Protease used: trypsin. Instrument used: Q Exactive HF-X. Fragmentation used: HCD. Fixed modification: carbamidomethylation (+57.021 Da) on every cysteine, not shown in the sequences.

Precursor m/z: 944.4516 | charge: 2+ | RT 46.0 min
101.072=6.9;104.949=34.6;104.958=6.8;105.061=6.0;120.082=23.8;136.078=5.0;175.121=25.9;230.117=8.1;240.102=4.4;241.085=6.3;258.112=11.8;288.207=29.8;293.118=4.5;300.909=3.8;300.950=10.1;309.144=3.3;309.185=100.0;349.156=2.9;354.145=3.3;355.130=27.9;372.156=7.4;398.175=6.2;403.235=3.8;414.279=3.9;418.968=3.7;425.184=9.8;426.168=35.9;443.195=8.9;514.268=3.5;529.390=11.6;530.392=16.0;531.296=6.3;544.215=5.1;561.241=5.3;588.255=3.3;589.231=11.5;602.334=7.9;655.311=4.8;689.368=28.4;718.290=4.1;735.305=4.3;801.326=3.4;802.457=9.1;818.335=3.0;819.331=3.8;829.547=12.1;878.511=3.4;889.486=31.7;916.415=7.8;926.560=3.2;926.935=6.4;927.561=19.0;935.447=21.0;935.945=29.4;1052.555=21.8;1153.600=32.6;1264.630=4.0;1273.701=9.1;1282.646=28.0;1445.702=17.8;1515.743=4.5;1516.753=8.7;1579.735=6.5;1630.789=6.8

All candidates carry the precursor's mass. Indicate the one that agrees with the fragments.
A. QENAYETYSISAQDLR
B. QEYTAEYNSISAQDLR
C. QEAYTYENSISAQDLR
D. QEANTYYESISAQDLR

A, QENAYETYSISAQDLR. In terms of matched b and y ions, the counts are 18 for A, 10 for B, 10 for C and 12 for D.

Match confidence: 99%
Ion assignments:
b4-NH3	426.17
y10	1153.60
y8	889.49
y2	288.21
p-NH3++	935.95
y6	689.37
y11	1282.65
b3-NH3	355.13
y1	175.12
y9	1052.56
p-H2O++	935.45
y12	1445.70
b2	258.11
b5-NH3	589.23
b4-H2O	425.18
y7	802.46
b4	443.20
y13	1516.75
a2	230.12
y5	602.33
b3	372.16
a1	101.07
y14	1630.79
b2-NH3	241.09
y4	531.30
immonium Y	136.08
internal YE	293.12
b2-H2O	240.10
b6	735.31
y11-H2O	1264.63
b7-NH3	819.33
y3	403.24
y4-NH3	514.27
b5-H2O	588.26
b3-H2O	354.15
b7-H2O	818.34
internal NAY	349.16